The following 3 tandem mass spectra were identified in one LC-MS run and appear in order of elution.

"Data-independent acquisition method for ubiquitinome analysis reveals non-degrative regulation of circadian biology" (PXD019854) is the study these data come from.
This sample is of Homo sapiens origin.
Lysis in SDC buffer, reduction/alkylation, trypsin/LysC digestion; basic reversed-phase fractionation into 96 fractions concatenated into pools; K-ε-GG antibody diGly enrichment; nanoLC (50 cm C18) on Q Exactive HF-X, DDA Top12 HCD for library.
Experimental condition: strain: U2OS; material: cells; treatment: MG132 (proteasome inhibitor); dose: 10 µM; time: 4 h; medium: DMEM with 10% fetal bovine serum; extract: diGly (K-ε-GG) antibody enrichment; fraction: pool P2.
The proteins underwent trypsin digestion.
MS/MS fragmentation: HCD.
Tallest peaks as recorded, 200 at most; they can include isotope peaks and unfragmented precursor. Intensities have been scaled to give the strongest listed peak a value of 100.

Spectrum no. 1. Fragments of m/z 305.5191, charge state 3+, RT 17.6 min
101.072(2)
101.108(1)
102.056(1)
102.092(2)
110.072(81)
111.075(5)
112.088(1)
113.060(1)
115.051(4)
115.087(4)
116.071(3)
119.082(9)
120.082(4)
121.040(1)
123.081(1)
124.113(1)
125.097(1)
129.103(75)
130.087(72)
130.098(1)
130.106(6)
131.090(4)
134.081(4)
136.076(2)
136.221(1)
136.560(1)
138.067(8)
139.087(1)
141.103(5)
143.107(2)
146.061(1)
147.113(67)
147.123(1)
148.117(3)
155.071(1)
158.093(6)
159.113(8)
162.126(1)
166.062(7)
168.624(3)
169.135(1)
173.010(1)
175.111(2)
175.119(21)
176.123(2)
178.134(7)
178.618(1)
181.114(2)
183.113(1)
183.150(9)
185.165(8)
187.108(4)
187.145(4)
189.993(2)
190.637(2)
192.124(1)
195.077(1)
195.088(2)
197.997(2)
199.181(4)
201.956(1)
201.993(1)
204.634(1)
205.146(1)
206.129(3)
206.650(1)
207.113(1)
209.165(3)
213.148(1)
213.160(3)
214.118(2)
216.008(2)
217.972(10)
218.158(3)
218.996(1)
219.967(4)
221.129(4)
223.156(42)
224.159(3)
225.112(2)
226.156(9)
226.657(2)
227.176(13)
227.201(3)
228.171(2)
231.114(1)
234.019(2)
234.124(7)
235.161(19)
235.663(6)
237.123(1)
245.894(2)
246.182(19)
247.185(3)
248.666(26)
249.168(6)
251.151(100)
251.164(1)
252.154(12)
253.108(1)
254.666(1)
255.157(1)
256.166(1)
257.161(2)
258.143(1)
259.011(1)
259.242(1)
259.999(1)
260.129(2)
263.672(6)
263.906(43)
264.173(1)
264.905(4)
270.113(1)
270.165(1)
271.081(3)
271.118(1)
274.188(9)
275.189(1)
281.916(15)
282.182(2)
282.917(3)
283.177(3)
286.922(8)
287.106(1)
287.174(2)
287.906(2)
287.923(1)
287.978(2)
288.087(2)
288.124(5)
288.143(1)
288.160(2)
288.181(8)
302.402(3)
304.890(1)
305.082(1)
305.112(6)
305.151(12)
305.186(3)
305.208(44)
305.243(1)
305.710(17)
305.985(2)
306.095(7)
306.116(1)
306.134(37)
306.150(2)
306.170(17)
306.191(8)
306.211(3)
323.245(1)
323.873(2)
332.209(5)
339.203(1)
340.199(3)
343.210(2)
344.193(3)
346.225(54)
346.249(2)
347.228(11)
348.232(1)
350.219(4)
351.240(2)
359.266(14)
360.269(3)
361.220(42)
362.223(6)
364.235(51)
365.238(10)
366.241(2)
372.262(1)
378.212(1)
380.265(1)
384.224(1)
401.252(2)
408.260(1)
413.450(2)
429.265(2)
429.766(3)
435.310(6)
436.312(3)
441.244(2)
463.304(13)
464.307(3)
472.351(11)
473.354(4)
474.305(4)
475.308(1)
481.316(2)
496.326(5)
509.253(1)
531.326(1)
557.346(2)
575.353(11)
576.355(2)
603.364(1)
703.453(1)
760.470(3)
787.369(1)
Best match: PK[GG]TISVR
Match confidence: strong
Matched intensity: 10%
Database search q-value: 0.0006
Ion assignments:
| m/z | ion |
|---|---|
| 175.119 | y(1) |
| 274.188 | y(2) |
| 361.220 | y(3) |
| 181.114 | y(3)(2+) |
| 474.305 | y(4) |
| 575.353 | y(5) |
| 288.181 | y(5)(2+) |
| 340.199 | b(2) |
| 441.244 | b(3) |
| 221.129 | b(3)(2+) |
| 158.093 | y(1)-NH3 |
| 257.161 | y(2)-NH3 |
| 343.210 | y(3)-H2O |
| 344.193 | y(3)-NH3 |
| 557.346 | y(5)-H2O |
| 112.088 | imm. R-NH3 |
| 176.123 | y(1) 13C |
| 275.189 | y(2) 13C |
| 362.223 | y(3) 13C |
| 475.308 | y(4) 13C |
| 576.355 | y(5) 13C |

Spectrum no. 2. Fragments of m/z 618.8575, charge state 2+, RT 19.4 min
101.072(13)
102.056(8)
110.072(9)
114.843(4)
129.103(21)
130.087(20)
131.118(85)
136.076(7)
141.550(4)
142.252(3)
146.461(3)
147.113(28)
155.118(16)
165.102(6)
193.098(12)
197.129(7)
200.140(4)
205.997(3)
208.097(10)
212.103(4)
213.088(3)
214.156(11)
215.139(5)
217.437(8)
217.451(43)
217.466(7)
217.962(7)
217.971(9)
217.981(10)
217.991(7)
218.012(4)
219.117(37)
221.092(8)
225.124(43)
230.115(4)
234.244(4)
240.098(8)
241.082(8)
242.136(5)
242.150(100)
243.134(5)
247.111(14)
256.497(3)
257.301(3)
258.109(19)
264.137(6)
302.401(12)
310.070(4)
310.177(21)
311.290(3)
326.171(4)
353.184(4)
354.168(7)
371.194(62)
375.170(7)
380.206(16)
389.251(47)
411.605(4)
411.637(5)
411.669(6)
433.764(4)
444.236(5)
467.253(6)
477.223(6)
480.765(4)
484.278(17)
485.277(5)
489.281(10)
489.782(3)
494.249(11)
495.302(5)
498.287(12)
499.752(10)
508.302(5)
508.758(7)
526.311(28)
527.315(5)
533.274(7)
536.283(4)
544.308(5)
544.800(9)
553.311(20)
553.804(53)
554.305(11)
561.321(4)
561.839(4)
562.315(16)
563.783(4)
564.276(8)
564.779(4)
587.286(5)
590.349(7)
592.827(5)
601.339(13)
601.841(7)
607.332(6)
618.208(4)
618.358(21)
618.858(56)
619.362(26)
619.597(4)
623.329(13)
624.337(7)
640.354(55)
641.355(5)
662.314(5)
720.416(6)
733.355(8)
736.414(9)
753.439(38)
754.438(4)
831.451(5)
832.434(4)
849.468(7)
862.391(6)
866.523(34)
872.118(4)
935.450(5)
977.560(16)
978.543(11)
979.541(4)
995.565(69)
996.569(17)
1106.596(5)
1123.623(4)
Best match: LQELINHK[GG]K
Match confidence: very strong
Matched intensity: 62%
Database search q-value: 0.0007
Ion assignments:
| m/z | ion |
|---|---|
| 147.113 | y(1) |
| 389.251 | y(2) |
| 526.311 | y(3) |
| 640.354 | y(4) |
| 753.439 | y(5) |
| 866.523 | y(6) |
| 433.764 | y(6)(2+) |
| 995.565 | y(7) |
| 498.287 | y(7)(2+) |
| 1123.623 | y(8) |
| 562.315 | y(8)(2+) |
| 242.150 | b(2) |
| 371.194 | b(3) |
| 484.278 | b(4) |
| 129.103 | y(1)-H2O |
| 130.087 | y(1)-NH3 |
| 508.302 | y(3)-H2O |
| 623.329 | y(4)-NH3 |
| 736.414 | y(5)-NH3 |
| 977.560 | y(7)-H2O |
| 978.543 | y(7)-NH3 |
| 489.281 | y(7)-H2O(2+) |
| 1106.596 | y(8)-NH3 |
| 553.311 | y(8)-H2O(2+) |
| 553.804 | y(8)-NH3(2+) |
| 225.124 | b(2)-NH3 |
| 353.184 | b(3)-H2O |
| 354.168 | b(3)-NH3 |
| 467.253 | b(4)-NH3 |
| 214.156 | a(2) |
| 618.858 | parent(2+) |
| 215.139 | int(EL-CO) |
| 230.115 | int(QE-CO) |
| 240.098 | int(QE-H2O) |
| 243.134 | int(EL) |
| 258.109 | int(QE) |
| 380.206 | int(HK[GG]) |
| 494.249 | int(NHK[GG]) |
| 607.332 | int(INHK[GG]) |
| 101.072 | imm. Q |
| 102.056 | imm. E |
| 110.072 | imm. H |
| 485.277 | b(4) 13C |
| 489.782 | y(7)-H2O(2+) 13C |
| 527.315 | y(3) 13C |
| 554.305 | y(8)-NH3(2+) 13C |
| 619.362 | parent(2+) 13C |
| 624.337 | y(4)-NH3 13C |
| 641.355 | y(4) 13C |
| 754.438 | y(5) 13C |
| 979.541 | y(7)-NH3 13C |
| 996.569 | y(7) 13C |

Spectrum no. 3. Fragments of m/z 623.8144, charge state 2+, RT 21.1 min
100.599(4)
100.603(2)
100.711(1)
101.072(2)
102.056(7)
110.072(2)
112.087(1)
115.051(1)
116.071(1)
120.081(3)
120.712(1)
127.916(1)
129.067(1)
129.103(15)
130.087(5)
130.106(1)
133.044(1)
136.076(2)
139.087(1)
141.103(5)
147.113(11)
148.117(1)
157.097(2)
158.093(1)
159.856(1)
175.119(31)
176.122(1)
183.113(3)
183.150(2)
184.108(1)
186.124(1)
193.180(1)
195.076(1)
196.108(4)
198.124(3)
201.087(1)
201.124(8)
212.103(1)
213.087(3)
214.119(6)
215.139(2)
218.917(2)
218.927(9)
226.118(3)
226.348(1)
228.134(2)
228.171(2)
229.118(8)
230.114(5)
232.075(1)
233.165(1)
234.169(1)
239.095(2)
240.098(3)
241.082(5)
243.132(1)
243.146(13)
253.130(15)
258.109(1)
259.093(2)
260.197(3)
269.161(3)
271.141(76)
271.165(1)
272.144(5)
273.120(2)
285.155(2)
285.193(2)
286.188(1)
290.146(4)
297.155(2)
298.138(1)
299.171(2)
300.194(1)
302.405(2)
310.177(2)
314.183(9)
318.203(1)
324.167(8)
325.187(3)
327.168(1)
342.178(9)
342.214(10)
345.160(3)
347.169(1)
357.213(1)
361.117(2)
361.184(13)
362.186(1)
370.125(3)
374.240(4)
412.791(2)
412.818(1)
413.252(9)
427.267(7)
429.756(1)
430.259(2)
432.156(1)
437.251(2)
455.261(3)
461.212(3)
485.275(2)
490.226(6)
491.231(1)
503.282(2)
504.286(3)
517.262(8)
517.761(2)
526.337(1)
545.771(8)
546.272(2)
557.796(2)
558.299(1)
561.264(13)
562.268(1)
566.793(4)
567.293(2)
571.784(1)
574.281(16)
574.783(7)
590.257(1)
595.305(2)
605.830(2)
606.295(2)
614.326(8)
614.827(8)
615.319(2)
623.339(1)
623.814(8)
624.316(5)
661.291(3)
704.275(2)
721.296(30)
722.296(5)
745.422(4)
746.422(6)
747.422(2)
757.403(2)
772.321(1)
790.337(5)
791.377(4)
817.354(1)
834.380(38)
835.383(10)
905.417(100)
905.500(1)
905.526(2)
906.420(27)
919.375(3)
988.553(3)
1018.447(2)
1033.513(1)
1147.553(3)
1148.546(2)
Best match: VK[GG]ALC[Carbamidomethyl]AEADR
Match confidence: very strong
Matched intensity: 48%
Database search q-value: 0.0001
Ion assignments:
| m/z | ion |
|---|---|
| 175.119 | y(1) |
| 290.146 | y(2) |
| 361.184 | y(3) |
| 490.226 | y(4) |
| 561.264 | y(5) |
| 721.296 | y(6) |
| 834.380 | y(7) |
| 905.417 | y(8) |
| 1147.553 | y(9) |
| 574.281 | y(9)(2+) |
| 342.214 | b(2) |
| 413.252 | b(3) |
| 526.337 | b(4) |
| 757.403 | b(6) |
| 158.093 | y(1)-NH3 |
| 273.120 | y(2)-NH3 |
| 704.275 | y(6)-NH3 |
| 817.354 | y(7)-NH3 |
| 325.187 | b(2)-NH3 |
| 623.814 | parent(2+) |
| 201.087 | int(AE) |
| 232.075 | int(C[Carbamidomethyl]A) |
| 286.188 | int(K[GG]A-CO) |
| 314.183 | int(K[GG]A) |
| 345.160 | int(ALC[Carbamidomethyl]) |
| 361.117 | int(C[Carbamidomethyl]AE) |
| 427.267 | int(K[GG]AL) |
| 432.156 | int(C[Carbamidomethyl]AEA) |
| 102.056 | imm. E |
| 112.087 | imm. R-NH3 |
| 133.044 | imm. C(cam) |
| 176.122 | y(1) 13C |
| 362.186 | y(3) 13C |
| 491.231 | y(4) 13C |
| 562.268 | y(5) 13C |
| 574.783 | y(9)(2+) 13C |
| 624.316 | parent(2+) 13C |
| 722.296 | y(6) 13C |
| 835.383 | y(7) 13C |
| 906.420 | y(8) 13C |